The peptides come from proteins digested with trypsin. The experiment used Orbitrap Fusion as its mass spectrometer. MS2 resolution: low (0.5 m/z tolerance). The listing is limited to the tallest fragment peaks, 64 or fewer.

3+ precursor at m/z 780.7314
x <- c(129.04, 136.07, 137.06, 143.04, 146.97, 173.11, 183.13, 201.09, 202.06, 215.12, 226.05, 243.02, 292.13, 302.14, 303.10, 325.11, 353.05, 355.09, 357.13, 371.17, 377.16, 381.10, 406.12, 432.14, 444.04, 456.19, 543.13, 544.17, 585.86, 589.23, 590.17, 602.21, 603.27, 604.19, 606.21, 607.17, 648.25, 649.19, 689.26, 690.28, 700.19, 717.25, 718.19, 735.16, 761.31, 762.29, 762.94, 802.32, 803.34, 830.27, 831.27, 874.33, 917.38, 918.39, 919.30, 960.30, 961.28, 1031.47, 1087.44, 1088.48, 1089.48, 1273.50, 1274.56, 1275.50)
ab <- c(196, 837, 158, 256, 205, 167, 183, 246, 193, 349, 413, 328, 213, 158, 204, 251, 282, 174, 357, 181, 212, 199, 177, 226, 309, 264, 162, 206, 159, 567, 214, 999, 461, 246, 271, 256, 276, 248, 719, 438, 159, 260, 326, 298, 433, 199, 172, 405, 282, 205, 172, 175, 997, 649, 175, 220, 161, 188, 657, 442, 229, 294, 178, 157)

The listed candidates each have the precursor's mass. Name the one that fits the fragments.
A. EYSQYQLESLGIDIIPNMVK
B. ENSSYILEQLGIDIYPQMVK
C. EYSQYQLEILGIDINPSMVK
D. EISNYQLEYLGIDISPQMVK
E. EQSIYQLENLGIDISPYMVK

Answer: D, EISNYQLEYLGIDISPQMVK. The number of matched b and y ions is 4 for A, 4 for B, 3 for C, 14 for D and 3 for E.

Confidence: 99%
Peak identities:
602.21,y5
917.38,y8
136.07,immonium Y
689.26,y6
1087.44,y10
589.23,b5-H2O
603.27,y5 isotope
1088.48,y10 isotope
802.32,y7
215.12,a2
243.02,b2
718.19,b6-NH3
444.04,b4
735.16,b6
717.25,b6-H2O
960.30,b8-NH3
377.16,y3
544.17,y10^2
146.97,y1
830.27,b7-H2O
129.04,y1-H2O
961.28,b8-NH3 isotope
302.14,a3 or y5^2